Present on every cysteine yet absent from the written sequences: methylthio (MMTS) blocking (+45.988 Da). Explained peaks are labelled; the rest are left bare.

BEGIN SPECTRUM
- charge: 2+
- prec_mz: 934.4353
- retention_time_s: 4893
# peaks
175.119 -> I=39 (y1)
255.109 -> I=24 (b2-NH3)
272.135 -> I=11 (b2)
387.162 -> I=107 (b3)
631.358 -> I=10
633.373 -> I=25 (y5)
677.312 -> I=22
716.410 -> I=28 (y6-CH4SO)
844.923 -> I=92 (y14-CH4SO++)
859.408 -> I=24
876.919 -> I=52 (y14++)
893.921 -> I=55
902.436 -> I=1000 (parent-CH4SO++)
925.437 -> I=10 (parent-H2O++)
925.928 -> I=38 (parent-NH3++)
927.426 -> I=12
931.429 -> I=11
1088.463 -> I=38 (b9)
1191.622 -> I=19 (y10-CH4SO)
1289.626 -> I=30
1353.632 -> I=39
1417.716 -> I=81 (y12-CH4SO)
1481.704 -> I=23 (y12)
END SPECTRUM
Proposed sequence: DRDPEAQFEM[Oxidation]PYVVR [0.90]
Modifications: oxidation on M10; Chemical formula: C81H122N22O27S; Mass error: -0.5 ppm; Share of listed intensity explained: 89%; Bond coverage: 6 of 14; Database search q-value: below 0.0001; Source protein: Protein arginine N-methyltransferase 5 (PRMT5, O14744); Location: 491-505; Taxon: Homo sapiens; Order taken from the database: P4-E9, P11-V14

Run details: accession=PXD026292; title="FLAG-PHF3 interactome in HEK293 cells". The sample was prepared from Homo sapiens. The study identifies PHF3 as a reader of the phosphorylated RNA polymerase II C-terminal domain and a regulator of transcription and mRNA stability. This dataset maps the PHF3 interactome: FLAG-tagged PHF3 was transiently expressed in HEK293T cells and immunoprecipitated with anti-FLAG beads, with empty-vector immunoprecipitations as controls, across several independent experiments. The sample: strain: HEK293T; material: cells (anti-FLAG immunoprecipitate); time: 48 h after transfection; extract: glycine eluate, trypsin digest. Digestion was done with trypsin. The spectra come from Q Exactive, and fragmentation was by HCD.